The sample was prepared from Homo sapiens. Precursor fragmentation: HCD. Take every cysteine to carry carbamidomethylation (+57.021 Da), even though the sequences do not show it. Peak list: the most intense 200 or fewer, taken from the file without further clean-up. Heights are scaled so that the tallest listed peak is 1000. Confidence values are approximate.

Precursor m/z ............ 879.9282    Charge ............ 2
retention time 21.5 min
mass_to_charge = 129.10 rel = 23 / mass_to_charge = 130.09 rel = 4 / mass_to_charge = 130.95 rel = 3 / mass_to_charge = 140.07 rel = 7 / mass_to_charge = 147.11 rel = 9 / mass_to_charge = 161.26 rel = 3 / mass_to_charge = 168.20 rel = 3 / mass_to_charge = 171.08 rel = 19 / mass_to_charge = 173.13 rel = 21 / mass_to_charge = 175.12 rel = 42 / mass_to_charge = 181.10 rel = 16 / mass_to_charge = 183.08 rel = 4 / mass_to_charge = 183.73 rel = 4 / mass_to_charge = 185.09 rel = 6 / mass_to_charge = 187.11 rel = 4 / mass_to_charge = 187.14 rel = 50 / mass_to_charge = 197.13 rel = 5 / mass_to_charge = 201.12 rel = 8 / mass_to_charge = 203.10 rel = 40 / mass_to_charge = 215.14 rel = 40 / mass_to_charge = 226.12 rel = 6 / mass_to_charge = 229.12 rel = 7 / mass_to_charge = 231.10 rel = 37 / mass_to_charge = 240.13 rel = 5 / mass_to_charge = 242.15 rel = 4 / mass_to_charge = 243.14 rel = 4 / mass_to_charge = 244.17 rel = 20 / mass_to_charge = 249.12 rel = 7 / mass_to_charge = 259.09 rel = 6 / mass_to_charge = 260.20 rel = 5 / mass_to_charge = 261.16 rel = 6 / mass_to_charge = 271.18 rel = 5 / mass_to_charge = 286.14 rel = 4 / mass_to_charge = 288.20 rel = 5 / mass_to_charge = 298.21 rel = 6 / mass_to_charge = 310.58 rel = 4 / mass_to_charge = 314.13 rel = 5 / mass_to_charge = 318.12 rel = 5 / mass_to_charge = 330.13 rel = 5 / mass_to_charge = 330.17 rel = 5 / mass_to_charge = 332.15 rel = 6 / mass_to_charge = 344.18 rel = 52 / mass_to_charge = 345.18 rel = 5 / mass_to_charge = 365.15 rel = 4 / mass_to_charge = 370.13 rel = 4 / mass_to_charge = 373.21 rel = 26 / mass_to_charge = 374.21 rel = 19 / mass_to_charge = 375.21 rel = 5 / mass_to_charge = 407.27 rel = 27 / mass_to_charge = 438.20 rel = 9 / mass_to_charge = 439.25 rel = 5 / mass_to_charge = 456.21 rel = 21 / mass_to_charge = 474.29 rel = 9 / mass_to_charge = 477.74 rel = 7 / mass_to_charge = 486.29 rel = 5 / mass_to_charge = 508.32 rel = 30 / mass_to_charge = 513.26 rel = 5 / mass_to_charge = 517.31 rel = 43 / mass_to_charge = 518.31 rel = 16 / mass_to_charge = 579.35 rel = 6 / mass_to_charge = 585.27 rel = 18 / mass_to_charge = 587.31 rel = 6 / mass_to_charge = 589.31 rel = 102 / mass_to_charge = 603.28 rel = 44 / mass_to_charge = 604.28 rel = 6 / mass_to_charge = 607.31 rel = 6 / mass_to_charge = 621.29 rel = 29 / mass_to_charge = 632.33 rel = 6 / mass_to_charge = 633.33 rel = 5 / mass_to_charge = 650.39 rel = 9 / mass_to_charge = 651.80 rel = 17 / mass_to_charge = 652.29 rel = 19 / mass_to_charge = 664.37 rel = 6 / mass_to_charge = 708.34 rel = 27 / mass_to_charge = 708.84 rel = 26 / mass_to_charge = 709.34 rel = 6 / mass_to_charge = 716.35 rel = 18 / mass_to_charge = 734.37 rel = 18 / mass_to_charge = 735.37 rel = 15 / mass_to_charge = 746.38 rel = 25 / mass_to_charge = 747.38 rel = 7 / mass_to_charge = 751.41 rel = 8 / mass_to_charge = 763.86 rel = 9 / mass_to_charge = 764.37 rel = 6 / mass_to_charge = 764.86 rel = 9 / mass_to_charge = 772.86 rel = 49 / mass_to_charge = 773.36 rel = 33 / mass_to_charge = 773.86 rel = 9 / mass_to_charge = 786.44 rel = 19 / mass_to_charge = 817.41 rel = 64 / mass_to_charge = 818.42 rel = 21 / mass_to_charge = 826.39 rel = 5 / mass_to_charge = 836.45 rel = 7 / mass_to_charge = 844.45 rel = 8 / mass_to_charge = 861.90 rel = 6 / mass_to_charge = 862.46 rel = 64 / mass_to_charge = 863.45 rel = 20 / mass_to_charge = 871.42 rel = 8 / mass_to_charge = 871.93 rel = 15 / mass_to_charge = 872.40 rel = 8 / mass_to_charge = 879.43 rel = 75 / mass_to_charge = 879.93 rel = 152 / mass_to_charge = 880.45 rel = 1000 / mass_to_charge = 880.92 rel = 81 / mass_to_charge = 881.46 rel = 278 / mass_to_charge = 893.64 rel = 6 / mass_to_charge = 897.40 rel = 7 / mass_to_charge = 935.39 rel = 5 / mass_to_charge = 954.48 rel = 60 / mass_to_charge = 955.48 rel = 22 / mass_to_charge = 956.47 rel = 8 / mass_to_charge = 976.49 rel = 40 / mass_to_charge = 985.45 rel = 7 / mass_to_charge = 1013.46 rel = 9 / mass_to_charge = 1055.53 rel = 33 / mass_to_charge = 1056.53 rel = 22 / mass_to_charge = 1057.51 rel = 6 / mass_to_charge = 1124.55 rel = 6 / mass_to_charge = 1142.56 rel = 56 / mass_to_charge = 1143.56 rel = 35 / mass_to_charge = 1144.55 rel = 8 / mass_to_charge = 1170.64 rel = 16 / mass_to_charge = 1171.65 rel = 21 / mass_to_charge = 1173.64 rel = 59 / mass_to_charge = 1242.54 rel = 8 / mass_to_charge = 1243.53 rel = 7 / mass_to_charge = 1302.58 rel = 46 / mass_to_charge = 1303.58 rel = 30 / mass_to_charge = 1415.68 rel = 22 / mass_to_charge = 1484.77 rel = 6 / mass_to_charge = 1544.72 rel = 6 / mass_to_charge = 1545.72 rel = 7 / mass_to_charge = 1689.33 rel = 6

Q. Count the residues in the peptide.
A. 16 residues long.

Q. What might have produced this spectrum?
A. TIELCSTHANDASALR
Estimated confidence: 99%

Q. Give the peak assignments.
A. y1 = 175.12; y2 = 288.20; y5 = 517.31; y7 = 746.38; y8 = 817.41; y9 = 954.48; y9++ = 477.74; y10 = 1055.53; y11 = 1142.56; y12 = 1302.58; y12++ = 651.80; y13 = 1415.68; y13++ = 708.34; y14 = 1544.72; y14++ = 772.86; b2 = 215.14; b3 = 344.18; b11 = 1242.54; y2-NH3 = 271.18; y11-H2O = 1124.55; y14-H2O++ = 763.86; b2-H2O = 197.13; b4-H2O = 439.25; a2 = 187.14; precursor++ = 879.93; b3 isotope = 345.18; y5 isotope = 518.31; y12++ isotope = 652.29; y13++ isotope = 708.84; y13++ 2nd isotope = 709.34; y14-H2O++ isotope = 764.37; y14++ isotope = 773.36; y14++ 2nd isotope = 773.86; y8 isotope = 818.42; y9 isotope = 955.48; y10 isotope = 1056.53; y11 isotope = 1143.56; b11 isotope = 1243.53; y12 isotope = 1303.58; y14 isotope = 1545.72

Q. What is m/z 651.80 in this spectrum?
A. The ion y12++ accounts for m/z 651.80: the last 12 residues (CSTHANDASALR), charge 2+.

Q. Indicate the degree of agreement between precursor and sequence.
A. We calculate m/z 879.9256, so the error is +3.0 ppm.